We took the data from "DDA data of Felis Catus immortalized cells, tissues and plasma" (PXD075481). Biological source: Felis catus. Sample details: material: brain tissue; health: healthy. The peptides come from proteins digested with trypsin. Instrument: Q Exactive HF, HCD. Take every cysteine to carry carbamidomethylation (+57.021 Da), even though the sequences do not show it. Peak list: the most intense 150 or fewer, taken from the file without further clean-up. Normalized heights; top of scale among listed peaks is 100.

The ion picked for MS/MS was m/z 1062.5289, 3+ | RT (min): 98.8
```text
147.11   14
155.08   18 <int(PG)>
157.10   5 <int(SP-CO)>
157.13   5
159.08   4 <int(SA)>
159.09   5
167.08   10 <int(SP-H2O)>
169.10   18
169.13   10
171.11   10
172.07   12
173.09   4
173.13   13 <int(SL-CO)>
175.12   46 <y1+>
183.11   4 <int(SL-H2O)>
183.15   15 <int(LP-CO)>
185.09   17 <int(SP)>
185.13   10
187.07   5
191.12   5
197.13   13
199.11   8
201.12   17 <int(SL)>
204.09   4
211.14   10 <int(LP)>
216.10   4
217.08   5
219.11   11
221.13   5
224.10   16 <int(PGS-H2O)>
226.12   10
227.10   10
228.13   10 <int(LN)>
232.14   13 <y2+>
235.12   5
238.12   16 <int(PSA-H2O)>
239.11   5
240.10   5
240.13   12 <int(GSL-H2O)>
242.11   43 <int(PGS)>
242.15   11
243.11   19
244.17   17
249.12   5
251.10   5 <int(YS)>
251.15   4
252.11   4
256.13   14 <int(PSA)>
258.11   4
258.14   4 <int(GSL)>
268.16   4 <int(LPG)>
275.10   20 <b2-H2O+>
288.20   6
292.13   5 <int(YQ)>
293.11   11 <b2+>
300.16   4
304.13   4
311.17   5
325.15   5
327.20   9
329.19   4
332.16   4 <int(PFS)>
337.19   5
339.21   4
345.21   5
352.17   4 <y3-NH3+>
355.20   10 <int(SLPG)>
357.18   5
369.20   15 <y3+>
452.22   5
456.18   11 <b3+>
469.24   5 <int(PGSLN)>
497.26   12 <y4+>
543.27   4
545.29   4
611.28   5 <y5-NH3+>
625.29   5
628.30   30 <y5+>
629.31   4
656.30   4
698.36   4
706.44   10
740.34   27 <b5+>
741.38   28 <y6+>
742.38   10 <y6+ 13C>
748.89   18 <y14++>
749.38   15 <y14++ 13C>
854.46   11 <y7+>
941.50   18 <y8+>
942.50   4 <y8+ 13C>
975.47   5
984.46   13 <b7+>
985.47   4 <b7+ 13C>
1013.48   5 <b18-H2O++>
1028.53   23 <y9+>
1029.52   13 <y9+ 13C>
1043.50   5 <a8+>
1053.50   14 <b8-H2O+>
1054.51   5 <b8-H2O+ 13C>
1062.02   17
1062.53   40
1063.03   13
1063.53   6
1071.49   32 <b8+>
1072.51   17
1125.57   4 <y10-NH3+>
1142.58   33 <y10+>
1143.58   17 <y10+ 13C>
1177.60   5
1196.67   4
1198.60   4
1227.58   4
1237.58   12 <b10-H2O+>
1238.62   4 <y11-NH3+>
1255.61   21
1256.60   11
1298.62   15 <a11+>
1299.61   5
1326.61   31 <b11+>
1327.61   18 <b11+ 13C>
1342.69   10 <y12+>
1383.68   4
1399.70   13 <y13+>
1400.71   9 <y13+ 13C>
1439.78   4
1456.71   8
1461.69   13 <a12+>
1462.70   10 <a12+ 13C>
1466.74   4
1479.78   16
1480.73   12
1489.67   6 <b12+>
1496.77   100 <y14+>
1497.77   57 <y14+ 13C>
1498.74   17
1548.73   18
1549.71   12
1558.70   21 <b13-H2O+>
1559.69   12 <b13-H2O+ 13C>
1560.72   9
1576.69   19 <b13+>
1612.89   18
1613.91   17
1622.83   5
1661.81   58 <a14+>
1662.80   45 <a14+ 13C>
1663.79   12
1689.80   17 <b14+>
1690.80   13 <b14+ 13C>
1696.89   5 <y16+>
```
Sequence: [+42.0106]-SYYQRPFSPSAYSLPGSLNSSIIMQHGR - 0.99
PTMs: acetylation on the N-terminus
Chemical formula: C142H213N39O43S
Precursor error: +7.8 ppm
Share of listed intensity explained: 65%
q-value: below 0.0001
Organism: Felis catus
Measured neutral mass: 3184.565 Da
Order not fixed by the main ion series: S1-Y2, Q4-R5, P6-F7, P9-A11, S17-L18